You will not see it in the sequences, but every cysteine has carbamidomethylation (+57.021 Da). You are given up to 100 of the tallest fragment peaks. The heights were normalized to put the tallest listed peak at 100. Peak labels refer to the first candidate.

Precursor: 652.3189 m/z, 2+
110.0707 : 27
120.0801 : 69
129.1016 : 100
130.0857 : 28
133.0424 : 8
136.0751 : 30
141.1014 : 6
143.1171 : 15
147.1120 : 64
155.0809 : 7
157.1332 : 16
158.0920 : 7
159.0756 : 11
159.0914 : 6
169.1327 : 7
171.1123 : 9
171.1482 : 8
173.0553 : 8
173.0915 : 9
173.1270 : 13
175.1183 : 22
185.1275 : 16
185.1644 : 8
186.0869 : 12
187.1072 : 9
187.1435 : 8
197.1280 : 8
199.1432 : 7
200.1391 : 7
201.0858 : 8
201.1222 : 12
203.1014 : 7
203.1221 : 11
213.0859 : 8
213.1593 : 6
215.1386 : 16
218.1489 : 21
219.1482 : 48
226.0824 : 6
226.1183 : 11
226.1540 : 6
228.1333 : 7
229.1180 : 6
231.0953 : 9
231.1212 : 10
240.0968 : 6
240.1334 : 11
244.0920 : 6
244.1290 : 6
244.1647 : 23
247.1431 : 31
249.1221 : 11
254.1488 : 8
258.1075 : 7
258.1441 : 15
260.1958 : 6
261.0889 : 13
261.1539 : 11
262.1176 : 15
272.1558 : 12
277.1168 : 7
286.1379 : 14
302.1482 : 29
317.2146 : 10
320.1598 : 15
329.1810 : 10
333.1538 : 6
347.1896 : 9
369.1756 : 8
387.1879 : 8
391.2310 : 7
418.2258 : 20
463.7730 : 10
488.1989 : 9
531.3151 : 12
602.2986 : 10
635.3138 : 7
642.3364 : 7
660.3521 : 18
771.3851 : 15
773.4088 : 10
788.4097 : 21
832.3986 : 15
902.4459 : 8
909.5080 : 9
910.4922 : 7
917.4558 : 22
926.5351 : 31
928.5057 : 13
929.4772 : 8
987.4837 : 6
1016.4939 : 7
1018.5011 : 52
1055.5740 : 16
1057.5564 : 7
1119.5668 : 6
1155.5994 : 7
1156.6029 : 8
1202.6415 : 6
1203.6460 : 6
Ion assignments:
* 129.1016 = y1-18
* 147.1120 = y1
* 1018.5011 = y9
* 130.0857 = y1-17
* 917.4558 = y8
* 788.4097 = y7
* 218.1489 = y2
* 418.2258 = y4
* 660.3521 = y6
* 258.1441 = a3
* 771.3851 = y7-17
* 286.1379 = b3
* 531.3151 = y5
* 201.1222 = y2-17
* 329.1810 = y3-18
* 347.1896 = y3
* 488.1989 = int. TEQE
* 173.0553 = b2
* 369.1756 = b4-18
* 387.1879 = b4
* 200.1391 = y2-18
* 642.3364 = y6-18
Interpretation: DGITEQELAEAK (confidence 0.99)
Elemental formula: C54H90N14O23
Monoisotopic mass: 1302.6303 Da
Matched intensity: 34%
Backbone bonds with an ion: 10 of 11
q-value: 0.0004
Order taken from the database: D1-G2

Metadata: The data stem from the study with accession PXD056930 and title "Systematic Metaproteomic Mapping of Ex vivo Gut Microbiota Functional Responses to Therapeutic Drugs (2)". Experimental condition: organism: human gut metagenome; material: feces (ex vivo cultured gut microbiota). Cleaved with trypsin. Spectra from Orbitrap Exploris 480, fragmentation method HCD.